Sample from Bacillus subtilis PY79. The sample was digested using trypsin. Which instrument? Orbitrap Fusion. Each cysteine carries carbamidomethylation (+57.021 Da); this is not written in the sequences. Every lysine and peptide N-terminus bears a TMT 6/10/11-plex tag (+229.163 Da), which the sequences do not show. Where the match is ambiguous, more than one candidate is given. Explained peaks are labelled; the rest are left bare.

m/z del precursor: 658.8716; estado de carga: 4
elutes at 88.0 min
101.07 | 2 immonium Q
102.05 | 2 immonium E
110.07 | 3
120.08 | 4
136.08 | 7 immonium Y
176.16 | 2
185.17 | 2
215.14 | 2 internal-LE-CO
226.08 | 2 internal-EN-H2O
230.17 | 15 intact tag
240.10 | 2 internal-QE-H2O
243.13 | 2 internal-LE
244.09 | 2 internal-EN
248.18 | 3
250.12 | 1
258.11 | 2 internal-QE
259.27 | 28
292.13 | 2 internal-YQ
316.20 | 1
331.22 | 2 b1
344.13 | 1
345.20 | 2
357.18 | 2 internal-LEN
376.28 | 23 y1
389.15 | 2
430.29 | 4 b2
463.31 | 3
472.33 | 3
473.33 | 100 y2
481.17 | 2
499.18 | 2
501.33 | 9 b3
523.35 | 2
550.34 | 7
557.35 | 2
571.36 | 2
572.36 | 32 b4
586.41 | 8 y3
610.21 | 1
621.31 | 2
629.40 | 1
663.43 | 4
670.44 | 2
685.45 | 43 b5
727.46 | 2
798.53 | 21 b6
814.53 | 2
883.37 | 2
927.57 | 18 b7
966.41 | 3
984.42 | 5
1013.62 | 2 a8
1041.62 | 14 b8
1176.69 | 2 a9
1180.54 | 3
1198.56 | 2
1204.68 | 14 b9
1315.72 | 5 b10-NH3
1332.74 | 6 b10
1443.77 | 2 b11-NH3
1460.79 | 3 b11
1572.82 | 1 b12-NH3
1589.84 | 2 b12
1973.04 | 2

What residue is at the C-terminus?
Residue: lysine (K).

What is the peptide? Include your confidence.
TVAAILENYQQEDGSVVIPK (99%)

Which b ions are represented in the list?
b1, b2, b3, b4, b5, b6, b7, b8, b9, b10, b11 and b12.